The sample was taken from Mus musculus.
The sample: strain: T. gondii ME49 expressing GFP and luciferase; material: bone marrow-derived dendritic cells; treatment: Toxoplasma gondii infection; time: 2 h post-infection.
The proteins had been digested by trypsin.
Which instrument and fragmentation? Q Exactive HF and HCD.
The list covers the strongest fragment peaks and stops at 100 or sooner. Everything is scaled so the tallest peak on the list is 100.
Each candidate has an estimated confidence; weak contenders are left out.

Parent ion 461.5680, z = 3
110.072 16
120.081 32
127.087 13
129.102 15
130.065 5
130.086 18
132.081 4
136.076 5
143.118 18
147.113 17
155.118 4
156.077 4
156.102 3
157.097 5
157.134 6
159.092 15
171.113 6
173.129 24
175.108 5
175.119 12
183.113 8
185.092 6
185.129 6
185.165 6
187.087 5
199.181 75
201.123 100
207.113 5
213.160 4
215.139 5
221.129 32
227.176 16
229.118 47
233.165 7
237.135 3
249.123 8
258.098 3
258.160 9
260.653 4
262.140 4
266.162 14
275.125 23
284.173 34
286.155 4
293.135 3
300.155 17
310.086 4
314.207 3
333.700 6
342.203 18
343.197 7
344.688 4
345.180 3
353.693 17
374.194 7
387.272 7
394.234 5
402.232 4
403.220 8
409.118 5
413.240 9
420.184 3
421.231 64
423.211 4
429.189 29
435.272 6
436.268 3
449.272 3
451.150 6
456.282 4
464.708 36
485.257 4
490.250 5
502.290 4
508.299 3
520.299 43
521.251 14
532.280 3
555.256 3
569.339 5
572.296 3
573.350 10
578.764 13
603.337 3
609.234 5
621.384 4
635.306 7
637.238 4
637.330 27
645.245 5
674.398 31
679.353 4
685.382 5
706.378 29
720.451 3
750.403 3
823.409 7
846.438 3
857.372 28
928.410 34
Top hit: ILDIAC[+47.9847]WVHHK
P(correct): 90%
Alternative assignments: none found
Explained intensity: 65% | Bond coverage: 10 of 10 | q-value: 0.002 | Protein: Cathepsin D (Ctsd, P18242) | Species: Mus musculus | Observed mass: 1381.682 Da
Peak labels:
imm. H 110.07
y1-H2O 129.10
y1-NH3 130.09
y1 147.11
internal IA-CO 157.13
imm. W 159.09
internal IA 185.13
a2 199.18
internal LD-CO 201.12
b2 227.18
internal LD 229.12
internal VH 237.14
internal WV-CO 258.16
y4++ 260.65
y2-H2O 266.16
internal HH 275.13
y2 284.17
internal WV 286.16
internal DIA 300.16
a3 314.21
b3 342.20
y5-NH3++ 345.18
y5++ 353.69
internal VHH 374.19
y3-H2O 403.22
internal AC[+47.9847]W 409.12
internal LDIA 413.24
y3 421.23
internal WVH 423.21
y6++ 429.19
internal DIAC[+47.9847] 451.15
y7++ 464.71
y4-H2O 502.29
y4 520.30
y8++ 521.25
y9++ 578.76
y10++ 635.31
y5 706.38
y6 857.37
y7 928.41